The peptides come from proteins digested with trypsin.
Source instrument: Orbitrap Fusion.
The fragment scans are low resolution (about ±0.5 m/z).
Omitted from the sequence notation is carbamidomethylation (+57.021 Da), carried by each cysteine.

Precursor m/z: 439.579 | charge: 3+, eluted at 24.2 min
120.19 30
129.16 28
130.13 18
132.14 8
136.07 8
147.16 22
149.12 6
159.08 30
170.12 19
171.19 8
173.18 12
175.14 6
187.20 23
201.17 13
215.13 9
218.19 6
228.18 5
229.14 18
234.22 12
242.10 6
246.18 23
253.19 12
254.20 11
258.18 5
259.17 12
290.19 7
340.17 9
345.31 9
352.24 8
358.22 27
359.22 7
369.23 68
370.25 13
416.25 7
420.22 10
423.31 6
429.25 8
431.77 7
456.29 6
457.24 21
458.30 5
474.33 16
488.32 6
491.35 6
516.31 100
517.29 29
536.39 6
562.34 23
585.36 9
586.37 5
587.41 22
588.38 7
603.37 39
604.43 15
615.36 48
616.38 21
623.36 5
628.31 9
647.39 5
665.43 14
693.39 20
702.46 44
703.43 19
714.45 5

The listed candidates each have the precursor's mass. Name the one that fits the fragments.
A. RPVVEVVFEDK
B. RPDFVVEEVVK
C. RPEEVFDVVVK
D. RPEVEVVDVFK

RPDFVVEEVVK, choice B.

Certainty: secure, 99%
Labelled peaks:
b4 516.31
b3 369.23
b5 615.36
y6 702.46
y5 603.37
immonium F 120.19
b4 13C 517.29
a1 or y1-H2O 129.16
y2 246.18
y1 147.16
b5 13C 616.38
y6 13C 703.43
y4 474.33
y5 13C 604.43
b3 13C 370.25
y3++ 173.18
y3 345.31
a4 488.32
b9++ 536.39
y4-H2O 456.29
b6 714.45
y2-H2O 228.18